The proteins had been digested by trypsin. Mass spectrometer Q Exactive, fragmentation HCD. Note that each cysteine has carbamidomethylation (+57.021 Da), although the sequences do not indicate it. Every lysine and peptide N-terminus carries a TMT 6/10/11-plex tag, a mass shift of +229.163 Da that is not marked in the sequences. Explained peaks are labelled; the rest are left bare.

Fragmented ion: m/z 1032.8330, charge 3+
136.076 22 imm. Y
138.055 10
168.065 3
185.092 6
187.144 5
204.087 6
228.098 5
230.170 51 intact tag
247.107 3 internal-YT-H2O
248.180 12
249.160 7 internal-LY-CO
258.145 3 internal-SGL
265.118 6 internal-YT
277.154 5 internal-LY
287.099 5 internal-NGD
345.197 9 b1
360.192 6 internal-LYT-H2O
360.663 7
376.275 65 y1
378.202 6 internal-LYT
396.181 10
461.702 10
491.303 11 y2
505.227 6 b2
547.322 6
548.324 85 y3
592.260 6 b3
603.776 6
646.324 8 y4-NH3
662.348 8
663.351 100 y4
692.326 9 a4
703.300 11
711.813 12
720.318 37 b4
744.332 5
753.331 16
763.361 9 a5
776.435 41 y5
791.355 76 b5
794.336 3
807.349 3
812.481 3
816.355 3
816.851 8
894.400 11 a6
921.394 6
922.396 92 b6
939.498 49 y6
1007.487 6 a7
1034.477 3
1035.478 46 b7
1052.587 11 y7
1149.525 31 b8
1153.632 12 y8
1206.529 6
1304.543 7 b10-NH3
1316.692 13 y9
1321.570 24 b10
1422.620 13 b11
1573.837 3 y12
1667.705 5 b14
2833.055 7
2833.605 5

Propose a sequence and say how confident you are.
  DCSQAMLNGDTTSGLYTIYLN[+0.9840]GDK	99%

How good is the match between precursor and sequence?
The theoretical value, m/z 1032.8350, yields a relative error of -2.0 ppm.

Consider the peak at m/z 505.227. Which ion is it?
Identity of m/z 505.227: b2 - the first 2 residues (DC), charge 1+.

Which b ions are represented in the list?
b1, b2, b3, b4, b5, b6, b7, b8, b10, b11 and b14.

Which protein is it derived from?
Tenascin (TNC, P24821), residues 1983 to 2006.